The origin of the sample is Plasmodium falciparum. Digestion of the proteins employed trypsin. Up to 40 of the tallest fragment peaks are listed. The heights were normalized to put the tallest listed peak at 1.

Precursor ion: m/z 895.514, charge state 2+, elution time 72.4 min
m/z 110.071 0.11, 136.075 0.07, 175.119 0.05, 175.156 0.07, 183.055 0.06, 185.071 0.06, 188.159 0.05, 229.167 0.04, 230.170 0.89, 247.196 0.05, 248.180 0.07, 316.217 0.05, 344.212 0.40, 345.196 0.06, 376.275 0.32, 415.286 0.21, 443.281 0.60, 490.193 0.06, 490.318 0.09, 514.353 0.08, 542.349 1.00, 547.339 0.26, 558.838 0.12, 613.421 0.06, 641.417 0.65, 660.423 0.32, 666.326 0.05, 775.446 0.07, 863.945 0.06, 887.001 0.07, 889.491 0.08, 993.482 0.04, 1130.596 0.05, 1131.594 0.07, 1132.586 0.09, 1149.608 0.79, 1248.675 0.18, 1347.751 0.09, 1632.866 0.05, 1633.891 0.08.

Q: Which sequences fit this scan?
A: [TMT6plex]-NVVVPYNDIGNK[TMT6plex] [99%]

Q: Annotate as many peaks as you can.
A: Imm-Y (136.075); whole tag (230.170); a1+ (316.217); b1+ (344.212); y1+ (376.275); a2+ (415.286); b2+ (443.281); int. PYND (490.193); y2+ (490.318); a3+ (514.353); b3+ (542.349); y3+ (547.339); a4+ (613.421); b4+ (641.417); y4+ (660.423); y5+ (775.446); precursor-NH3++ (887.001); y6+ (889.491); b8+ (1130.596); y8-H2O+ (1131.594); y8-NH3+ (1132.586); y8+ (1149.608); y9+ (1248.675); y10+ (1347.751)